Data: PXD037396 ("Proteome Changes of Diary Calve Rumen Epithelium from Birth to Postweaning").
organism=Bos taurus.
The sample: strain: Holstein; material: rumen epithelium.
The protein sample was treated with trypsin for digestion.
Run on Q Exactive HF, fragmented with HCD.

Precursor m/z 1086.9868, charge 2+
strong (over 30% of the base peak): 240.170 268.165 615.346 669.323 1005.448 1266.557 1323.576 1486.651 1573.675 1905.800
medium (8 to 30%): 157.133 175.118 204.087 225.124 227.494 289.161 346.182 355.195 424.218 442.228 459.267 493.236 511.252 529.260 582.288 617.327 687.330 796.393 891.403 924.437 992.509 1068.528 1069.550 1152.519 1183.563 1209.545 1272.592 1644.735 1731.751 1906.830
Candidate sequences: {"(+26.02)-LQSSSASYGGGFGGGSC(+57.02)QLGGGR": "more likely than not, 80%", "none of these": "less likely, 20%"}
Interpreted peaks: 175.118 y1, 289.161 y3, 346.182 y4, 459.267 y5, 891.403 y9, 1005.448 y11, 1152.519 y12, 1209.545 y13, 1266.557 y14, 1323.576 y15, 1486.651 y16, 1573.675 y17, 1644.735 y18, 1731.751 y19, 1905.800 y21, 268.165 b2, 355.195 b3, 442.228 b4, 529.260 b5, 687.330 b7, 424.218 b4-H2O, 511.252 b5-H2O, 582.288 b6-H2O, 669.323 b7-H2O, 240.170 a2